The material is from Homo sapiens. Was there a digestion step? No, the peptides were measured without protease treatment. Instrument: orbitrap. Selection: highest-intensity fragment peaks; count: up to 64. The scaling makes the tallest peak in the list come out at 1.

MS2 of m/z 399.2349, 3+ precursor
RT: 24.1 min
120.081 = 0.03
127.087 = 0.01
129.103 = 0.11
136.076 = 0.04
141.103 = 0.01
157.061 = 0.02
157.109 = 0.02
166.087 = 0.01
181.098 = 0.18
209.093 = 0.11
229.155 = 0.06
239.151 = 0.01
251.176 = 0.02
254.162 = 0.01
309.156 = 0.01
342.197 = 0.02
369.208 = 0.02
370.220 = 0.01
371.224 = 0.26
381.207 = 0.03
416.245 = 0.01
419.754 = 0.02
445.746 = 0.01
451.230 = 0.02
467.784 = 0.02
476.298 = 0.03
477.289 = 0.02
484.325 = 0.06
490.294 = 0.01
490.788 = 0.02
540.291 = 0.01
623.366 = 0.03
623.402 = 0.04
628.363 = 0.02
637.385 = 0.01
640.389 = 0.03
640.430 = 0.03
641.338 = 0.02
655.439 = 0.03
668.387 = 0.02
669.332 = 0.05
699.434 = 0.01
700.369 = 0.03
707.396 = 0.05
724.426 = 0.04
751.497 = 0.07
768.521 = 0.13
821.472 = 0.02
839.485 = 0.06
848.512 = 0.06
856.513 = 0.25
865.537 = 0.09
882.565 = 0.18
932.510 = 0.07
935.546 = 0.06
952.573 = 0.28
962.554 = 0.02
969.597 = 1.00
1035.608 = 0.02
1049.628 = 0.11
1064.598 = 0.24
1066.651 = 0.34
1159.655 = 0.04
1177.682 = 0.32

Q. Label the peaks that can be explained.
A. 229.155 = y2+ +PL | 484.325 = y4+ +VR | 640.430 = y5+ +R | 768.521 = y6+ +K | 882.565 = y7+ +N | 969.597 = y8+ +S | 1066.651 = y9+ +P | 1064.598 = b9+ | 623.402 = y5-NH3+ | 751.497 = y6-NH3+ | 865.537 = y7-NH3+ | 952.573 = y8-NH3+ | 476.298 = y8-H2O++ | 1049.628 = y9-NH3+ | 209.093 = b2-H2O+ | 254.162 = internal RP

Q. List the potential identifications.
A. EPSNKRVRPL (99%)

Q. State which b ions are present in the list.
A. b9.

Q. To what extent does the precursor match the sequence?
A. Calculated m/z: 399.2350; error: -0.4 ppm.

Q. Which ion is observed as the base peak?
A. Ion: y8+. m/z: 969.597. Corresponds to the last 8 residues (SNKRVRPL), charge 1+.

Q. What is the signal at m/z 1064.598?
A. m/z 1064.598 represents b9+, namely the first 9 residues (EPSNKRVRP), charge 1+.